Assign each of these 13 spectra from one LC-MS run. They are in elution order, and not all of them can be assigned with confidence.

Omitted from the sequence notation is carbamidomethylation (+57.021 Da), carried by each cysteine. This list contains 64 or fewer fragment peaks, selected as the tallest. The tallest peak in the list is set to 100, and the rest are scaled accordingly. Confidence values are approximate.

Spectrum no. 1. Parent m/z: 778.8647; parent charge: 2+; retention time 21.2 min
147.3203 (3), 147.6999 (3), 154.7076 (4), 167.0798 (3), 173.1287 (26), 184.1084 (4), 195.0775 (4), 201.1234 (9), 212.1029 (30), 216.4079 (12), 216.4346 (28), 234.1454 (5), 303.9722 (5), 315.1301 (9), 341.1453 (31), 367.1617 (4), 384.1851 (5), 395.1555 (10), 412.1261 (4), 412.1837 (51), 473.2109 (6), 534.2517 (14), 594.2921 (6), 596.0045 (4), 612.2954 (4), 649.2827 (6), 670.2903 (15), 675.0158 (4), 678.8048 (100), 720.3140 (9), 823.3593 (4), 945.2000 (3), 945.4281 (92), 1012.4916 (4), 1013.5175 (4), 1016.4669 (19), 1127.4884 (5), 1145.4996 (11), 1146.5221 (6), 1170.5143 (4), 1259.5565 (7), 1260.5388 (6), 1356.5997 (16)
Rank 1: TVPNEAPQAN[+0.9840]GNESK
Est. probability: 99%
Chemical formula: C63H101N19O27 | Precursor mass error: +2.2 ppm | Share of listed intensity explained: 79% | Precursor neutral mass: 1555.715 Da | Order not fixed by the main ion series: T1-V2, P7-Q8, G11-E13, S14-K15
Identified fragments:
234.15 y2
534.25 y5
649.28 y6
720.31 y7
945.43 y9
473.21 y9^2
1016.47 y10
1145.50 y11
1259.56 y12
1356.60 y13
678.80 y13^2
201.12 b2
612.30 b6
1127.49 y11-H2O
670.29 y13-NH3^2
594.29 b6-H2O
173.13 a2
184.11 int PN-CO
212.10 int PN
315.13 int NEA
341.15 int PNE
412.18 int PNEA

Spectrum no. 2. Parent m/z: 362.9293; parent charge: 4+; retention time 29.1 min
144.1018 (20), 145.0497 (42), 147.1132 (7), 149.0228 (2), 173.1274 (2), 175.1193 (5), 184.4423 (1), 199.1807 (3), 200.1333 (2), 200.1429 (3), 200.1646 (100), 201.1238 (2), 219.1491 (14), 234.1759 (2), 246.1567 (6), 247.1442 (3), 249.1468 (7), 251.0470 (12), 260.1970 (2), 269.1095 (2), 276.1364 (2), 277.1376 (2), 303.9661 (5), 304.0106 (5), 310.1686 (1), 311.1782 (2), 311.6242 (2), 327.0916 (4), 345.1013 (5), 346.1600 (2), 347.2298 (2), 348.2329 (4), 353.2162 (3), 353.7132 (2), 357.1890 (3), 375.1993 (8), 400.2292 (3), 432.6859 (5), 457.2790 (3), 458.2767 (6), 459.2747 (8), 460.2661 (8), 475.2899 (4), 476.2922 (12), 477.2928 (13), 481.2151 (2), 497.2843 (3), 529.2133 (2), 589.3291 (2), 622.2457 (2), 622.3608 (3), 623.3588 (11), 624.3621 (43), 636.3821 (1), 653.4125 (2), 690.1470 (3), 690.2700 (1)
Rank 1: MHESHLEPIEAR
Est. probability: 90%
Chemical formula: C61H97N19O20S | Precursor mass error: +0.2 ppm | Share of listed intensity explained: 8% | Precursor neutral mass: 1447.688 Da | Order not fixed by the main ion series: M1-H2, E3-H5, L6-E7
Identified fragments:
175.12 y1
246.16 y2
375.20 y3
269.11 b2
622.25 b5
311.62 b5^2
432.69 b7^2
481.22 b8^2
357.19 y3-H2O

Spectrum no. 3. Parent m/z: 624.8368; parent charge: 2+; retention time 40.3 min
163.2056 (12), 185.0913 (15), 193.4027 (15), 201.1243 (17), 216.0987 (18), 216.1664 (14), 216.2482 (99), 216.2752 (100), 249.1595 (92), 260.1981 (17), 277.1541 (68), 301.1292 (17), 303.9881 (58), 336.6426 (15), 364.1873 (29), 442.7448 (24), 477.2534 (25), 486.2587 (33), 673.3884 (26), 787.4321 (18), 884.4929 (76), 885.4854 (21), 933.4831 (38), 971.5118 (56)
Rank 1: YLSPNGPTGTLK selected as M+1
Est. probability: 90%
Chemical formula: C56H90N14O18 | Share of listed intensity explained: 55% | Precursor neutral mass: 1247.659 Da (M+1 peak) | Order not fixed by the main ion series: Y1-L2, G6-T10, L11-K12
Identified fragments:
260.20 y2
673.39 y7
787.43 y8
884.49 y9
442.74 y9^2
971.51 y10
486.26 y10^2
277.15 b2
364.19 b3
477.25 y10-H2O^2
249.16 a2
185.09 int SP
201.12 int LS

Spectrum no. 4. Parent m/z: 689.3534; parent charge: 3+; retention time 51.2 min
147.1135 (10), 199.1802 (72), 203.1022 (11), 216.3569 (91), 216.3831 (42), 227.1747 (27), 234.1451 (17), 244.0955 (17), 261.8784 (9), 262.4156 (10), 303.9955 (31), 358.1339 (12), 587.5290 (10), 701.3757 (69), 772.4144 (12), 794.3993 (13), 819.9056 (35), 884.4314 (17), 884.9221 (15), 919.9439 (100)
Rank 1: LIAEGAVTRQEYEEEISK selected as M+1
Est. probability: 90%
Chemical formula: C89H145N23O33 | Share of listed intensity explained: 45% | Precursor neutral mass: 2065.038 Da (M+1 peak) | Order not fixed by the main ion series: G5-I16
Identified fragments:
147.11 y1
234.15 y2
819.91 y14^2
884.43 y15^2
919.94 y16^2
227.17 b2
199.18 a2

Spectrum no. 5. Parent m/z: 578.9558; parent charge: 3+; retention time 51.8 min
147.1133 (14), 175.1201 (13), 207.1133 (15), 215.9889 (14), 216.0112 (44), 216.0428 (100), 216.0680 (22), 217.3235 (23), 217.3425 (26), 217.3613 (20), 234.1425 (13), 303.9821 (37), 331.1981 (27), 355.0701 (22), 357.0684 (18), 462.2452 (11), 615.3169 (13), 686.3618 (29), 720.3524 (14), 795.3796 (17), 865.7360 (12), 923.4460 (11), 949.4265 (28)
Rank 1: KFDESINDVAFHPSK selected as M+1
Est. probability: 99%
Chemical formula: C78H116N20O25 | Share of listed intensity explained: 25% | Precursor neutral mass: 1733.846 Da (M+1 peak) | Order not fixed by the main ion series: K1-I6, N7-D8, F11-H12
Identified fragments:
147.11 y1
234.14 y2
331.20 y3
615.32 y5
686.36 y6
720.35 b6
949.43 b8

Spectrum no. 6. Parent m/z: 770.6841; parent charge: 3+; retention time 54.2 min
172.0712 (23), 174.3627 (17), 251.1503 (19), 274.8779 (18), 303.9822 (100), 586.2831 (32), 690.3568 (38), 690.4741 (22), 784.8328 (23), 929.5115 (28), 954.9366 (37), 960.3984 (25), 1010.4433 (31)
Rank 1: NGTQLDIHAGPSSASGDDFYEK selected as M+1
Est. probability: 60%
Precursor neutral mass: 2309.030 Da (M+1 peak)
Identified fragments:
586.28 y4
960.40 y8
954.94 y18^2
172.07 b2
1010.44 y19-NH3^2

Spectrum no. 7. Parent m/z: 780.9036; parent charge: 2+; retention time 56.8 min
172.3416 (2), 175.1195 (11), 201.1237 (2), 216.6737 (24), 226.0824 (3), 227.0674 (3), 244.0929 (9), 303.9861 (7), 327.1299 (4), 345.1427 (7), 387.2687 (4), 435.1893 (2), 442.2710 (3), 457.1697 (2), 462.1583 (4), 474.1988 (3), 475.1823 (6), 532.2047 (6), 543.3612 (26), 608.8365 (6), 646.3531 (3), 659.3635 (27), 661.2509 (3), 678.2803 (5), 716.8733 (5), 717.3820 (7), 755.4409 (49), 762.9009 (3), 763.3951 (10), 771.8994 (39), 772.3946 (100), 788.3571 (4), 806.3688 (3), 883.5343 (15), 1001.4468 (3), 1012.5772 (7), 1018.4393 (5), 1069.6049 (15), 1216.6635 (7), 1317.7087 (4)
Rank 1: QDTFGEKPDGVLVR
Est. probability: 99%
Chemical formula: C68H109N19O23 | Precursor mass error: -1.1 ppm | Share of listed intensity explained: 85% | Precursor neutral mass: 1559.793 Da | Order not fixed by the main ion series: P8-D9, G10-V11, L12-V13
Identified fragments:
175.12 y1
387.27 y3
543.36 y5
755.44 y7
883.53 y8
442.27 y8^2
1012.58 y9
1069.60 y10
1216.66 y11
608.84 y11^2
1317.71 y12
659.36 y12^2
716.87 y13^2
244.09 b2
345.14 b3
678.28 b6
806.37 b7
1018.44 b9
226.08 b2-H2O
227.07 b2-NH3
327.13 b3-H2O
474.20 b4-H2O
475.18 b4-NH3
532.20 b5-NH3
661.25 b6-NH3
788.36 b7-H2O
771.90 precursor-H2O^2
772.39 precursor-NH3^2
435.19 int TFGE

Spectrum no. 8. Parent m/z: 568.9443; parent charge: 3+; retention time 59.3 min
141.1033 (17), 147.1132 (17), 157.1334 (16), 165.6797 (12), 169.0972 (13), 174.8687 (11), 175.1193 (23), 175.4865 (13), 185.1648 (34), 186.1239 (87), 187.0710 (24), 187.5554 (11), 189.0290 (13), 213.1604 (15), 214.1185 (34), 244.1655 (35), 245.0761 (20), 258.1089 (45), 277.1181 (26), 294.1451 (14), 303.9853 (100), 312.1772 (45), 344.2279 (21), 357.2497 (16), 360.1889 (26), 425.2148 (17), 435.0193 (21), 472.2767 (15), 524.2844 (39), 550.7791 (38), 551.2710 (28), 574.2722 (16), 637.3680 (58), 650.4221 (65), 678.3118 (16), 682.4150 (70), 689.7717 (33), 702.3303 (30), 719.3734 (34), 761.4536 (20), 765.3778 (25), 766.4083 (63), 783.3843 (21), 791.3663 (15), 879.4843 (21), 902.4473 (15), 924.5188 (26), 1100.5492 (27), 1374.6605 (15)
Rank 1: NVFENPTTVQFDHR selected as M+1
Est. probability: 99%
Chemical formula: C75H110N22O24 | Share of listed intensity explained: 24% | Precursor neutral mass: 1703.811 Da (M+1 peak) | Order not fixed by the main ion series: N1-V2, F3-N5, P6-T7, T8-V9, F11-D12
Identified fragments:
175.12 y1
312.18 y2
574.27 y4
702.33 y5
902.45 y7
1100.55 y9
550.78 y9^2
214.12 b2
783.38 y6-H2O
186.12 a2

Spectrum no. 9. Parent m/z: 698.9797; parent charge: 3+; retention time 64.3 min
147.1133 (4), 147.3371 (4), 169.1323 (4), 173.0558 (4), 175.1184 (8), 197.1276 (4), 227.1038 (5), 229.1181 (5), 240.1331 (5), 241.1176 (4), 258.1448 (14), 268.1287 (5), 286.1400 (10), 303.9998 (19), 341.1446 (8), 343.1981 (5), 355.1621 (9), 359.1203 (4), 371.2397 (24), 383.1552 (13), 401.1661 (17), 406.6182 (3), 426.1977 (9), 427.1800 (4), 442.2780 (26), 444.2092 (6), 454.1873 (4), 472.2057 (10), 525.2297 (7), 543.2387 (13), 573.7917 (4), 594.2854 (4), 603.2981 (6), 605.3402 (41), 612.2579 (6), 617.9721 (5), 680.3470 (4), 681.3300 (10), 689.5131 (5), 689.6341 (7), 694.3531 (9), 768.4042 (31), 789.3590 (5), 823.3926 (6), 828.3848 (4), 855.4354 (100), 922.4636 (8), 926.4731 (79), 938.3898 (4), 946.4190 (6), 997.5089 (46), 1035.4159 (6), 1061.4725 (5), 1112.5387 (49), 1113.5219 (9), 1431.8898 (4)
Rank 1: KDVPEDFDIDMDAPETEK selected as M+1
Est. probability: 80%
Precursor neutral mass: 2093.917 Da (M+1 peak)
Identified fragments:
147.11 y1
603.30 y5
789.36 y7
1035.42 y9
343.20 b3
946.42 b8
258.14 y2-H2O
227.10 b2-NH3

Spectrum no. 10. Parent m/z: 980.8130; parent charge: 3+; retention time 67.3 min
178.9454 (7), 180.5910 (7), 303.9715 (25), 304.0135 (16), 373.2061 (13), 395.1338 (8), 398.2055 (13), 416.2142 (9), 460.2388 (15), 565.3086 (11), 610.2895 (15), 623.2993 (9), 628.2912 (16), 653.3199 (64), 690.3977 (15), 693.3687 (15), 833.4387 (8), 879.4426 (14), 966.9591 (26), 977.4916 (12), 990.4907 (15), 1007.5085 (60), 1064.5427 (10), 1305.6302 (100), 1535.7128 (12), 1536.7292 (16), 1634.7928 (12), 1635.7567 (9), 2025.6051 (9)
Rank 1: unknown
Precursor neutral mass: 2939.417 Da

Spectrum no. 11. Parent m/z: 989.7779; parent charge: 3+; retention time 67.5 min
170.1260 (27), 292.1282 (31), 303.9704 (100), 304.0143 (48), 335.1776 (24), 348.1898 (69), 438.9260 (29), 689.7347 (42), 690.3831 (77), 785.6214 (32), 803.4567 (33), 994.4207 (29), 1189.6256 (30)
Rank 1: SSGKPEDYEGEYQCFASNNLGTAISNK selected as M+1
Est. probability: 60%
Precursor neutral mass: 2966.312 Da (M+1 peak)
Identified fragments:
348.19 y3
690.38 y7
803.46 y8
1189.63 y12

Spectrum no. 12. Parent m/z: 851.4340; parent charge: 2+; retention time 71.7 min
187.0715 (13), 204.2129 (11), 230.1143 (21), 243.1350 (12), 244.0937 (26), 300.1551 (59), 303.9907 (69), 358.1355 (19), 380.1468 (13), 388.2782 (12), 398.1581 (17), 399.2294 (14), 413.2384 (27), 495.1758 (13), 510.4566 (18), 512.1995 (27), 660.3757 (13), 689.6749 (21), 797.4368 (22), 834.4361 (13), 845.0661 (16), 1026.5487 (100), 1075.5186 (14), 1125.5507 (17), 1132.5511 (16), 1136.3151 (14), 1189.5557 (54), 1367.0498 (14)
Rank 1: GEILVGGPSITM[+15.9949]GYYK selected as M+1
Est. probability: 90%
Chemical formula: C77H121N17O24S | Share of listed intensity explained: 27% | Precursor neutral mass: 1700.853 Da (M+1 peak) | Order not fixed by the main ion series: G1-E2, P8-K16
Identified fragments:
1075.52 y9
1189.56 y11
187.07 b2
300.16 b3
413.24 b4
1125.55 y11-CH4SO

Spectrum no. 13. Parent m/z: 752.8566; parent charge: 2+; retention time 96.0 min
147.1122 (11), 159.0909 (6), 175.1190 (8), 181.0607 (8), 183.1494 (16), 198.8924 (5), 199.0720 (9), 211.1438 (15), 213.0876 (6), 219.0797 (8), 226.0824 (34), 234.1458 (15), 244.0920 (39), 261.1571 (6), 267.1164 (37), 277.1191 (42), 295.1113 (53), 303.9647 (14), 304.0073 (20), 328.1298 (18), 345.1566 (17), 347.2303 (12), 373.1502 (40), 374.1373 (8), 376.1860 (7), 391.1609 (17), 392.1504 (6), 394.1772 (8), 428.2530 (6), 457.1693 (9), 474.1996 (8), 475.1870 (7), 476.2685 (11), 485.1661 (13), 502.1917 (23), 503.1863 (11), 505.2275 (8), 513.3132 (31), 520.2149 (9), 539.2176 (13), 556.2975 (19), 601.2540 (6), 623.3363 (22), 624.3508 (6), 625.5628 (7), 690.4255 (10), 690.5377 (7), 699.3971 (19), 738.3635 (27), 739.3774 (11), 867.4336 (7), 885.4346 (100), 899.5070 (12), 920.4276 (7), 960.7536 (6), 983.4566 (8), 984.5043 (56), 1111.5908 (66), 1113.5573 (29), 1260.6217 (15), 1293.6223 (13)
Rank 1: ENFEVFDFELSK selected as M+1
Est. probability: 99%
Chemical formula: C70H98N14O23 | Share of listed intensity explained: 50% | Precursor neutral mass: 1503.699 Da (M+1 peak) | Order not fixed by the main ion series: E1-N2
Identified fragments:
147.11 y1
234.15 y2
347.23 y3
476.27 y4
623.34 y5
738.36 y6
885.43 y7
984.50 y8
1113.56 y9
1260.62 y10
244.09 b2
391.16 b3
867.43 y7-H2O
226.08 b2-H2O
373.15 b3-H2O
374.14 b3-NH3
502.19 b4-H2O
503.19 b4-NH3
601.25 b5-H2O
277.12 int FE
376.19 int FEV
505.23 int DFEL

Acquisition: This one is from Danio rerio. Outer segments isolated from dissected retinae, sucrose gradient enrichment, iST kit digestion (trypsin), iRT spike-in; nanoLC C18 (M-Class) on Q Exactive HF-X, DDA top20 HCD, label-free quantification. Sample conditions: material: photoreceptor outer segments (retina); genotype: bbs1 knockout; time: adult, 5 months; extract: sucrose gradient enriched outer segments. Proteins were digested with trypsin. Fragmentation | HCD.